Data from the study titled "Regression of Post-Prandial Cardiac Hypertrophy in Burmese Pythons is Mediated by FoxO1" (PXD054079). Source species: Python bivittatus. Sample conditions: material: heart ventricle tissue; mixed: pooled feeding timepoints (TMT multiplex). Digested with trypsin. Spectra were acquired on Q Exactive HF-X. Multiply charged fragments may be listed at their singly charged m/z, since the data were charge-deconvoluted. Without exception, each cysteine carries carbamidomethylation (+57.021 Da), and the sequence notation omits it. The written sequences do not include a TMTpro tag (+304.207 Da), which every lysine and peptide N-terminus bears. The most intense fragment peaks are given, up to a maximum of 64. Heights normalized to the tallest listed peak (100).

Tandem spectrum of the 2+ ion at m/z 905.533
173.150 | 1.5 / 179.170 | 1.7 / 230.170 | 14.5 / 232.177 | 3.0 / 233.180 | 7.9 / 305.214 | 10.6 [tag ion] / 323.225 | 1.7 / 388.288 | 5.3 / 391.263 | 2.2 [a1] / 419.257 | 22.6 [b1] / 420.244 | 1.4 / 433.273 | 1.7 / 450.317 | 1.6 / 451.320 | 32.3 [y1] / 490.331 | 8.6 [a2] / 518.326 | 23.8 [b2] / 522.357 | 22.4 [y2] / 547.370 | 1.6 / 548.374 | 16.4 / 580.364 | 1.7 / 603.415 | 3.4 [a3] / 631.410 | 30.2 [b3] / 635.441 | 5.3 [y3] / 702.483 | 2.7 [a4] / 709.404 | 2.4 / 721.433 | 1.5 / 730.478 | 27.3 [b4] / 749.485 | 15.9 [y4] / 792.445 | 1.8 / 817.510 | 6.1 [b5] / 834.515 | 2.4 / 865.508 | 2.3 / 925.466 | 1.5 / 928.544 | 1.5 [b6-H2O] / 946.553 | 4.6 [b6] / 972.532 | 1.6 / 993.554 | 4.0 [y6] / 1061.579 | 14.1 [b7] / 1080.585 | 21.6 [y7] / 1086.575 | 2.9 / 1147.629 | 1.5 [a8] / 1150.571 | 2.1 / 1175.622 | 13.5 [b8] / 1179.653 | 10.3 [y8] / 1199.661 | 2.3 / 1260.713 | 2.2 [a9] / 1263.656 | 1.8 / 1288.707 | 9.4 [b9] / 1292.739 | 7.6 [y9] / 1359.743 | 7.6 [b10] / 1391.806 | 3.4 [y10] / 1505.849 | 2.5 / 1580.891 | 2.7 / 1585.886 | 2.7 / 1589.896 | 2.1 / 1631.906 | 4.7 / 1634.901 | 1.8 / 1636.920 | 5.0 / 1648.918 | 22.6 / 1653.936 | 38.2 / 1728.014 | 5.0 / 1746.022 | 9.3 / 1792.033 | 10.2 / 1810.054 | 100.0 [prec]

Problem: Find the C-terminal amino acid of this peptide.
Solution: Lysine [K].

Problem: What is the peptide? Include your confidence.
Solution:
1. NVLVSEDNIAK (prob. 0.99)

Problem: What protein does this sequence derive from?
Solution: Tyrosine-protein kinase (CSK, A0A9F2R4Q9), residues 319 to 329.